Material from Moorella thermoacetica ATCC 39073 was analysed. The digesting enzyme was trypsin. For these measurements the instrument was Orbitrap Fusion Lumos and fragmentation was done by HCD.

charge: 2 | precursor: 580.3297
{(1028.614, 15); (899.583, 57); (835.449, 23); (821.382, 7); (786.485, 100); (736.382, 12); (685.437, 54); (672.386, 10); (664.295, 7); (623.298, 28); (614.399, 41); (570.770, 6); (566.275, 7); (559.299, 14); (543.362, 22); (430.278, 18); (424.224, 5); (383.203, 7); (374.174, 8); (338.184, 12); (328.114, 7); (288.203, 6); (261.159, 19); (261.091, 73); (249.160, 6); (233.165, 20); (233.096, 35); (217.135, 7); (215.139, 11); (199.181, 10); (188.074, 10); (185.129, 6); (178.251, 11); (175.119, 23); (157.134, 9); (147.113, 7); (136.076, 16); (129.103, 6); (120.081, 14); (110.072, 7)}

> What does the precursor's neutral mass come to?
Neutral mass: 1158.645 Da; formula: (m/z − 1.00728) × 2.

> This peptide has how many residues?
11 residues in total.

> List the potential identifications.
MEITAAIAALR
Posterior probability: 99%

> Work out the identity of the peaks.
175.12 = y1 | 288.20 = y2 | 430.28 = y4 | 543.36 = y5 | 614.40 = y6 | 685.44 = y7 | 786.49 = y8 | 1028.61 = y10 | 261.09 = b2 | 374.17 = b3 | 233.10 = a2 | 157.13 = internal-AI-CO | 185.13 = internal-AI | 215.14 = internal-IT
Probable co-eluting peptide: LFYLGPM(+15.99)FR, 2+, precursor 580.30. Ions: 261.16 = b2 | 424.22 = b3 | 566.28 = y4 | 623.30 = y5 | 736.38 = y6